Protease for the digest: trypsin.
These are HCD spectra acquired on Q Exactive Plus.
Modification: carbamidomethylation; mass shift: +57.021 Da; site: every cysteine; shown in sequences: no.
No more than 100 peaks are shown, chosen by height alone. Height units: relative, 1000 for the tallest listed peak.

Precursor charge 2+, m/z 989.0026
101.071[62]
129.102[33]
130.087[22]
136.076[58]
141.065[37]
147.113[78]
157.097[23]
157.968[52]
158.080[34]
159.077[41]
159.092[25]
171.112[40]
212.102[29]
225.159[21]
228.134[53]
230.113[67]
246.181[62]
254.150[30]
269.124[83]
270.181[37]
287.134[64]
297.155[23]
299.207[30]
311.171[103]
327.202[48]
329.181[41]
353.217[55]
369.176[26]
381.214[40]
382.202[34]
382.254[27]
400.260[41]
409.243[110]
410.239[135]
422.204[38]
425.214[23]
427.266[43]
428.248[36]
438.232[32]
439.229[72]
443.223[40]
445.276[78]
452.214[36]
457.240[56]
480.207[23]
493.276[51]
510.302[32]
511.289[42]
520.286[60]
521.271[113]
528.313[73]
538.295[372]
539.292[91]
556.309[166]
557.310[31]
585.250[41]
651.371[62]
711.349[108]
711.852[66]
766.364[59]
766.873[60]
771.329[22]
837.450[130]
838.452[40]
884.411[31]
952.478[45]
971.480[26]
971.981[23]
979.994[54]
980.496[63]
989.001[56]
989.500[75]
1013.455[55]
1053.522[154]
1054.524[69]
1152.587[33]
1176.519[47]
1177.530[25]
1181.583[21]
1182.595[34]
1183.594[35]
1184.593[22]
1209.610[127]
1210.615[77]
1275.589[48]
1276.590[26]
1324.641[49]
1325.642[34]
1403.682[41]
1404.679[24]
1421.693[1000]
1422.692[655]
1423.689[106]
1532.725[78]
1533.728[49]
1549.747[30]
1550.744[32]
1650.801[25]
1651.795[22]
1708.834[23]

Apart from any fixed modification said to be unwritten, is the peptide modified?
Modifications to report: none.

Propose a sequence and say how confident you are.
- VGLGTQPDGVTDWLEYVK (confidence 99%)

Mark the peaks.
101.07 is immonium Q | 129.10 is a(2) | 130.09 is y(1)-NH3 | 136.08 is immonium Y | 141.07 is internal-GT-H2O | 147.11 is y(1) | 157.10 is b(2) | 159.08 is internal-GT | 159.09 is immonium W | 171.11 is internal-GL | 212.10 is internal-TQ-H2O | 228.13 is internal-GLG | 230.11 is internal-TQ | 246.18 is y(2) | 269.12 is internal-GTQ-H2O | 270.18 is b(3) | 287.13 is internal-GTQ | 299.21 is a(4) | 327.20 is b(4) | 329.18 is internal-GLGT | 369.18 is internal-PDGV | 409.24 is y(3) | 410.24 is b(5)-H2O | 428.25 is b(5) | 528.31 is a(6) | 556.31 is b(6) | 557.31 is b(6) 13C | 585.25 is internal-PDGVTD | 651.37 is y(5) | 711.35 is y(12)++ | 711.85 is y(12)++ 13C | 837.45 is y(6) | 838.45 is y(6) 13C | 952.48 is y(7) | 979.99 is precursor-H2O++ | 980.50 is precursor-H2O++ 13C | 989.00 is precursor++ | 989.50 is precursor++ 13C | 1053.52 is y(8) | 1054.52 is y(8) 13C | 1152.59 is y(9) | 1209.61 is y(10) | 1210.62 is y(10) 13C | 1324.64 is y(11) | 1325.64 is y(11) 13C | 1403.68 is y(12)-H2O | 1404.68 is y(12)-H2O 13C | 1421.69 is y(12) | 1422.69 is y(12) 13C | 1423.69 is y(12) 13C2 | 1532.73 is y(13)-NH3 | 1533.73 is y(13)-NH3 13C | 1549.75 is y(13) | 1550.74 is b(15)-H2O | 1650.80 is y(14) | 1651.80 is y(14) 13C

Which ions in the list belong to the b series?
b2, b3, b4, b5 and b6.

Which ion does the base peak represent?
m/z 1421.693 corresponds to y(12), i.e. the last 12 residues (PDGVTDWLEYVK), charge 1+.

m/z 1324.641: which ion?
The peak at m/z 1324.641 is assigned to y(11), which represents the last 11 residues (DGVTDWLEYVK), charge 1+.

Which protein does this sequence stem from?
Malic enzyme (Mp_7g17310, A0AAF6C0Q8), residues 988 to 1005 (shared; other genes: 1).